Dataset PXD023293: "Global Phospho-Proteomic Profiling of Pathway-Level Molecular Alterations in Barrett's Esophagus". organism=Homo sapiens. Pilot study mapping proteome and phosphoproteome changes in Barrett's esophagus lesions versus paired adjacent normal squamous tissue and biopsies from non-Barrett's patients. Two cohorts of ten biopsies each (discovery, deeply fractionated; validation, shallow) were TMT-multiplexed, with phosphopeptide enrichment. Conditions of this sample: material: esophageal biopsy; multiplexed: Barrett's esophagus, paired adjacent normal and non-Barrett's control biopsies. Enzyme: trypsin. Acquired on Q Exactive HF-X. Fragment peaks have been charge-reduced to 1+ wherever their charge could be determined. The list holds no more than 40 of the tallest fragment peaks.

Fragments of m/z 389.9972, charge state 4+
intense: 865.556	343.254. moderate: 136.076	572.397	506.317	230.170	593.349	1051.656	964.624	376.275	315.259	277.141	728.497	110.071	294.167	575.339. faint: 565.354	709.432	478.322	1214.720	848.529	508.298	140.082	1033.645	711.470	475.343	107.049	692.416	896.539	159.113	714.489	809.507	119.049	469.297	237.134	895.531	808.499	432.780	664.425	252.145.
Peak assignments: 376.275 y(1); 475.343 y(2); 572.397 y(3); 728.497 y(4); 865.556 y(5); 964.624 y(6); 1051.656 y(7); 1214.720 y(8); 343.254 b(1); 506.317 b(2); 593.349 b(3); 692.416 b(4); 711.470 y(4)-NH3; 848.529 y(5)-NH3; 1033.645 y(7)-H2O; 575.339 b(3)-H2O; 315.259 a(1); 478.322 a(2); 565.354 a(3); 664.425 a(4); 237.134 int VH; 294.167 int HR; 110.071 immonium H; 136.076 immonium Y; 230.170 tag ion
Best match: [+229.1629]-LYSVHRPVK[+229.1629], firm, 99%
Modifications: a TMT 6/10/11-plex tag on the N-terminus and a TMT 6/10/11-plex tag on K9
Chemical formula: C67[13C]8H123N17[15N]2O16
Share of listed intensity explained: 89%
Backbone bonds with an ion: 8 of 8
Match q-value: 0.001
Protein: Microfibrillar-associated protein 5 (MFAP5, Q13361)
Position in protein: 94-102
Species: Homo sapiens
Neutral mass: 1555.960 Da
Residues the ladder does not order: none